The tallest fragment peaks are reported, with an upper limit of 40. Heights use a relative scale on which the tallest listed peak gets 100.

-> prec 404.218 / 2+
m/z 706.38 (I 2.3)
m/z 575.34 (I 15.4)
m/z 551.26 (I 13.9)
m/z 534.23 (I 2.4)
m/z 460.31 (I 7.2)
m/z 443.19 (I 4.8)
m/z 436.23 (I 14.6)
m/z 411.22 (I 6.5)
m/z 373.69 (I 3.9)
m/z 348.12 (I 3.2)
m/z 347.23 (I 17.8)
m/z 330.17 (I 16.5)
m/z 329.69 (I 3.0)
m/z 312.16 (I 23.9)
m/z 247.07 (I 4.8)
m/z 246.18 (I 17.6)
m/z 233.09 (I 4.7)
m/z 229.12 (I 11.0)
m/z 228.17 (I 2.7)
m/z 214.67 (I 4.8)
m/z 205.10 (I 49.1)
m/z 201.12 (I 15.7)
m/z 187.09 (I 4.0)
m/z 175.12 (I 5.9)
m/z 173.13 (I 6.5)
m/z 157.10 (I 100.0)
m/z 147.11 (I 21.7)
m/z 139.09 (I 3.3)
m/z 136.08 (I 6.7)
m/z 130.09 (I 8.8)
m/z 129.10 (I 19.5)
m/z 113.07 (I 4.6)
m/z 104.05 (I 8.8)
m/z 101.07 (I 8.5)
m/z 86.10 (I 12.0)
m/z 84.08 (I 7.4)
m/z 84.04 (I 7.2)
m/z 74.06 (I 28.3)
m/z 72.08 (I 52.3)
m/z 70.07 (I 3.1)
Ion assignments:
imm. V: 72.08
a_2: 205.10
a_1: 74.06
internal DIT-H2O: 312.16
y_1: 147.11
y_1-H2O: 129.10
y_3: 347.23
y_2: 246.18
internal DIT: 330.17
internal TV: 201.12
y_5: 575.34
imm. L/I: 86.10
internal DI: 229.12
y_1-NH3: 130.09
imm. M: 104.05
imm. K-NH3: 84.08
y_4: 460.31
internal TV-CO: 173.13
b_4-H2O: 443.19
internal MD: 247.07
b_2: 233.09
b_3: 348.12
y_2-H2O: 228.17
y_6: 706.38
Putative peptide: TMDITVK
Confidence in the match: 99%
PTMs: none; Formula: C34H62N8O12S; Monoisotopic mass: 806.4208 Da; Observed mass: 806.421 Da; Stretches of unproven order: none

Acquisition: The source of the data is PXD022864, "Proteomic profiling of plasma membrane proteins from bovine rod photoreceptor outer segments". Species in the dataset: Bos taurus and Mus musculus. Digestion of the proteins employed trypsin. Fragmentation by HCD; spectra measured on Q Exactive HF.